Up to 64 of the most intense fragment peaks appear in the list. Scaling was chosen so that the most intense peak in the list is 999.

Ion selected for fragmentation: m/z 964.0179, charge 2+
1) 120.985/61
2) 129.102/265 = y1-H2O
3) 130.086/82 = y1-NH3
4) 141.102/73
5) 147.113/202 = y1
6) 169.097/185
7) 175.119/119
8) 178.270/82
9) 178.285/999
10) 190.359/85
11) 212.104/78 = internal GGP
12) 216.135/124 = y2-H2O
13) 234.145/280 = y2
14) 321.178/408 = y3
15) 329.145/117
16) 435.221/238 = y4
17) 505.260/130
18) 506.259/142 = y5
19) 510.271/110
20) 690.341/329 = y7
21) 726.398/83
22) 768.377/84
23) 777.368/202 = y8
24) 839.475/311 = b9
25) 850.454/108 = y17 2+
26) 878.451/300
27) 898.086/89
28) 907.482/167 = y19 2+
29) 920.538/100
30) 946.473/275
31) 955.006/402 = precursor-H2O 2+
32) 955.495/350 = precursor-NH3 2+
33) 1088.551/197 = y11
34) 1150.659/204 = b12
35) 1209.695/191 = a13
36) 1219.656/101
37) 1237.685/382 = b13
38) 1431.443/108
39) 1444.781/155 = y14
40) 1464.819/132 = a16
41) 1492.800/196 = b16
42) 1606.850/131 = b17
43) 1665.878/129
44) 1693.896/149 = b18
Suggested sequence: LGGPSASLRPLTSPSANSSK [99%]
PTMs: none
Monoisotopic mass: 1926.0171 Da
Precursor error: +2.2 ppm
Intensity explained: 63%
Protein: Tether containing UBX domain for GLUT4 (Aspscr1, Q8VBT9)
Species: Mus musculus
Observed mass: 1926.021 Da
Stretches of unproven order: P4-A6, S7-R9, P10-T12, P14-S15

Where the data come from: Sample origin: Mus musculus. Sample details: material: chromatoid body from testis; genotype: control (Smg6 floxed, Ngn3-Cre negative); extract: DDX4 immunoprecipitation (chromatoid body isolation). Peptides were produced with trypsin as the protease. Instrument: LTQ Orbitrap Elite; fragmentation: HCD.